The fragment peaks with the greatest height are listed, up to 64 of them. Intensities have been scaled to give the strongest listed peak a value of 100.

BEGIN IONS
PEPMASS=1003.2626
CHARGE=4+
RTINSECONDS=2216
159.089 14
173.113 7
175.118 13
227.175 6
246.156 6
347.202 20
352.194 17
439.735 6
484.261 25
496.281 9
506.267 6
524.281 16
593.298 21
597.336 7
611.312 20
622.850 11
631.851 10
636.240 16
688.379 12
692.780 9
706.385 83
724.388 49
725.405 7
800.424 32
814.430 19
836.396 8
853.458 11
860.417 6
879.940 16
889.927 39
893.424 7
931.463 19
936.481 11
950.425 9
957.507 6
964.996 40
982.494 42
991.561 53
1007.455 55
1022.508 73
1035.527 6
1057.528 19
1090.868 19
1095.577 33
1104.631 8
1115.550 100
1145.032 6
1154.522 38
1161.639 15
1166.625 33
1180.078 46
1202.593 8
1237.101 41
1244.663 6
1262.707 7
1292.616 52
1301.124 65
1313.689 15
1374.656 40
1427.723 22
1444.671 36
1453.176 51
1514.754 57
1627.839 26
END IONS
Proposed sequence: TLHTASIPGLLGTFQNEWDGLMLSNFALEQQLHTAR, probability 99%
Modified residues: none
Formula: C179H277N49O54S
Calculated mass: 4009.0156 Da
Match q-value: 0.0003
Ions assigned: imm. W = 159.089; y1 = 175.118; int(LL) = 227.175; y2 = 246.156; y3 = 347.202; b3 = 352.194; b9++ = 439.735; y4 = 484.261; b10++ = 496.281; b5-H2O = 506.267; b5 = 524.281; b6-H2O = 593.298; y5 = 597.336; b6 = 611.312; b13-H2O++ = 622.850; b13++ = 631.851; b7-H2O = 706.385; b7 = 724.388; y6 = 725.405; y14++ = 814.430; y7 = 853.458; y15++ = 879.940; y16++ = 936.481; y17++ = 964.996; y8 = 982.494; b10 = 991.561; y18++ = 1022.508; y9 = 1095.577; b11 = 1104.631; y19++ = 1115.550; b12 = 1161.639; y10 = 1166.625; y20++ = 1180.078; y21++ = 1237.101; b13 = 1262.707; y22-NH3++ = 1292.616; y22++ = 1301.124; y11 = 1313.689; y23++ = 1374.656; y12 = 1427.723; y25-H2O++ = 1444.671; y13 = 1514.754; y14 = 1627.839

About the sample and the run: The sample material stems from Arabidopsis thaliana. The digest was prepared with trypsin.